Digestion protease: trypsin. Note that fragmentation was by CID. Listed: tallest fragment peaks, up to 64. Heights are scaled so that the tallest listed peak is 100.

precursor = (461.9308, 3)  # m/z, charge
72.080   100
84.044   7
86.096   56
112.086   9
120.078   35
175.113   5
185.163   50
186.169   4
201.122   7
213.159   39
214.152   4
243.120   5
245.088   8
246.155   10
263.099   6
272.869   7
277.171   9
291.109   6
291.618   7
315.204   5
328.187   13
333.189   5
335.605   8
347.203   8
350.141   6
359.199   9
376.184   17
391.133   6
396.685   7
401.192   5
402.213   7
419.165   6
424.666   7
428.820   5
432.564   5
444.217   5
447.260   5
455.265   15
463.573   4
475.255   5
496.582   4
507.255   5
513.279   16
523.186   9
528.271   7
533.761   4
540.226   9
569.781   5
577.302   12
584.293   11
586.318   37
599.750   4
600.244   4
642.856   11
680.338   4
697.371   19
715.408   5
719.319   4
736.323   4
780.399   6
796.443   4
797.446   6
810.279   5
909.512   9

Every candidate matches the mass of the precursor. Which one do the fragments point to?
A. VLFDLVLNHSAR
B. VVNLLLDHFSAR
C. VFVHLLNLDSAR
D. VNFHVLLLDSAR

Answer: A, VLFDLVLNHSAR. b and y ions matched to peaks: 11 for A, 3 for B, 3 for C and 3 for D.

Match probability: 0.99
Peaks accounted for: {"y2": 246.155, "y3": 333.189, "y5": 584.293, "y6": 697.371, "y7": 796.443, "y8": 909.512, "y8++": 455.265, "y10++": 586.318, "y11++": 642.856, "b2": 213.159, "b4": 475.255, "y6-NH3": 680.338, "y10-H2O++": 577.302, "a2": 185.163, "a4": 447.260, "internal DLV": 328.187, "internal LFD": 376.184, "Imm-V": 72.080, "Imm-L/I": 86.096, "Imm-R-NH3": 112.086, "Imm-F": 120.078}